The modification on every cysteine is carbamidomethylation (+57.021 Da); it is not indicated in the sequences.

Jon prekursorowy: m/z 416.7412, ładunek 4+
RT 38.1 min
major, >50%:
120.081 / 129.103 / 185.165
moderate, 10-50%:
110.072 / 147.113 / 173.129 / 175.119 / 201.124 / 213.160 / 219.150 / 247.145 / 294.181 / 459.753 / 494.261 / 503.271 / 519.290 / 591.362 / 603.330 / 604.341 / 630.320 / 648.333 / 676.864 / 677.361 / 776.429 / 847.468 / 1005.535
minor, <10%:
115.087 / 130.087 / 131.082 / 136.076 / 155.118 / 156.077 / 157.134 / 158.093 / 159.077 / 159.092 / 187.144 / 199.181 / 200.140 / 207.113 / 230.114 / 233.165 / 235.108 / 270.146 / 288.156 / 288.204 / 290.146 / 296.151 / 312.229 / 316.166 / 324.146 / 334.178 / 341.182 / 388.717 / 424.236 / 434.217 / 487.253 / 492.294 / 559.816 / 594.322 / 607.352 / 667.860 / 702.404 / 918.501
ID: VIVFSLSAAKETKDR (secure)
Calculated mass: 1662.9305 Da
Precursor mass error: +3.1 ppm
Cleavages seen: 12 of 14
Protein match: KICSTOR complex protein kaptin (KPTN, Q9Y664)
Location: 253-267
Taxon: Homo sapiens
Neutral mass: 1662.936 Da
Matched peaks:
120.081,immonium F
131.082,internal SA-CO
158.093,y1-NH3
159.077,internal SA
173.129,internal SL-CO
175.119,y1
185.165,a2
200.140,internal AK
201.124,internal SL
207.113,internal FS-CO
213.160,b2
219.150,internal VF-CO
230.114,internal SAA
235.108,internal FS
247.145,internal VF
270.146,internal SLS-H2O
288.156,internal SLS
290.146,y2
312.229,b3
316.166,internal VFS-H2O
334.178,internal VFS
388.717,y6(2+)
424.236,y7(2+)
459.753,y8(2+)
494.261,y9-H2O(2+)
503.271,y9(2+)
519.290,y4
559.816,y10(2+)
594.322,y11-H2O(2+)
603.330,y11(2+)
630.320,y5-H2O
648.333,y5
667.860,y12-H2O(2+)
676.864,y12(2+)
677.361,y12(2+) isotope
776.429,y6
847.468,y7
918.501,y8
1005.535,y9

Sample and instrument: Taxon: Homo sapiens. The protein sample was treated with trypsin for digestion. MS/MS fragmentation: HCD.